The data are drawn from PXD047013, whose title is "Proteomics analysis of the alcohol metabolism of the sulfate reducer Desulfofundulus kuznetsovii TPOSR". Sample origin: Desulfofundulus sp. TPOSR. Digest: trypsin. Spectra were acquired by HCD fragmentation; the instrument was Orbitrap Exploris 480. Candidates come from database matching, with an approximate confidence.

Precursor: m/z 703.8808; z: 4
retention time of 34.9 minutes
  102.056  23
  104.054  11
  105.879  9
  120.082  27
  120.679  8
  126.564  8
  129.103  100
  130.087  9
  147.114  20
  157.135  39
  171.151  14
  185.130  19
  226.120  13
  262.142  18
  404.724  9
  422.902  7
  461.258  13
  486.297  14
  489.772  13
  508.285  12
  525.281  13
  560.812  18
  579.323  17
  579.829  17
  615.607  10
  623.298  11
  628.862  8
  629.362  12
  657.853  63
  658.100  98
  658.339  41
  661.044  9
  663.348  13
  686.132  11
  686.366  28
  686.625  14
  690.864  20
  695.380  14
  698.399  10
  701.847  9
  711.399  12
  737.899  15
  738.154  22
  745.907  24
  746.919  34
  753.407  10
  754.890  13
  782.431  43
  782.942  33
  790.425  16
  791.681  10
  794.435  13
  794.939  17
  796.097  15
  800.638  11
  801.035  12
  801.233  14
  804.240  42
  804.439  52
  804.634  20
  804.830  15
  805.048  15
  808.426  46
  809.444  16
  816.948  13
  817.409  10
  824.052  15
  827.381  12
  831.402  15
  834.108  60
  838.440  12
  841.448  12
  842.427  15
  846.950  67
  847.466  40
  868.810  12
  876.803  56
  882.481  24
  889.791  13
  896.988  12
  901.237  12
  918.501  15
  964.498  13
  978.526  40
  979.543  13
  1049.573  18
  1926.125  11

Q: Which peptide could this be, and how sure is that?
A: ALKDQLRPQLEEAAEAAGLGKDFVDK
Confidence: secure, 99%

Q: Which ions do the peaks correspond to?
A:
imm. E	102.056
imm. F	120.082
y1-H2O	129.103
y1-NH3	130.087
y1	147.114
a2	157.135
b2	185.130
y2	262.142
y7 2+	404.724
y8 2+	461.258
y9 2+	489.772
y4	508.285
y10 2+	525.281
y11 2+	560.812
y5	623.298
y24 4+	657.853
y24 4+ isotope	658.100
y19 3+	663.348
b12 2+	711.399
b13-H2O 2+	737.899
b13 2+	746.919
b14 2+	782.431
y7-H2O	790.425
y7	808.426
y23 3+	834.108
b15-NH3 2+	838.440
b15 2+	846.950
y24 3+	876.803
b16 2+	882.481
y9	978.526
y10	1049.573